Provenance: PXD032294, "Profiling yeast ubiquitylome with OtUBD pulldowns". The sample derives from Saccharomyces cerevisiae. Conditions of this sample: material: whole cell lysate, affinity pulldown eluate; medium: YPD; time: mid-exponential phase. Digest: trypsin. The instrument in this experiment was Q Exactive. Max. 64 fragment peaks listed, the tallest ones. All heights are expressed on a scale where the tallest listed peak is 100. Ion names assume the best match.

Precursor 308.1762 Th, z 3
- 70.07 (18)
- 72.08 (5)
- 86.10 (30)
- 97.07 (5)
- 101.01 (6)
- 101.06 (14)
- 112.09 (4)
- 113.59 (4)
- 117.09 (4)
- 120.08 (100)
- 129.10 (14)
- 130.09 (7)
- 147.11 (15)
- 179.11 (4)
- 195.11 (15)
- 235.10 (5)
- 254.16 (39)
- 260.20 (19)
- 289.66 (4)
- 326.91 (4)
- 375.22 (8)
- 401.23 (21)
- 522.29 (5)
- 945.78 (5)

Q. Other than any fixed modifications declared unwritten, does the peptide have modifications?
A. No.

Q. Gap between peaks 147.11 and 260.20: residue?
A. Spacing 113.09 -> leucine or isoleucine (L/I), residue mass 113.08.

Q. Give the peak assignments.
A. 147.11: y1, 260.20: y2, 375.22: y3, 522.29: y4, 254.16: b2, 401.23: b3, 129.10: y1-H2O, 130.09: y1-NH3, 70.07: imm(P), 86.10: imm(L/I), 112.09: imm(R-NH3), 120.08: imm(F)

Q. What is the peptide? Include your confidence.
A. {"RPFFDLK": 0.99}

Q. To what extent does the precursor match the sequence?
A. The theoretical m/z is 308.1764, which gives an error of -0.5 ppm.

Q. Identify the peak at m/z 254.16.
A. The signal at m/z 254.16 corresponds to b2, namely the first 2 residues (RP), charge 1+.

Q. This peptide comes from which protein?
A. NuA3 HAT complex component PDP3 (PDP3, Q06188), residues 246 to 252.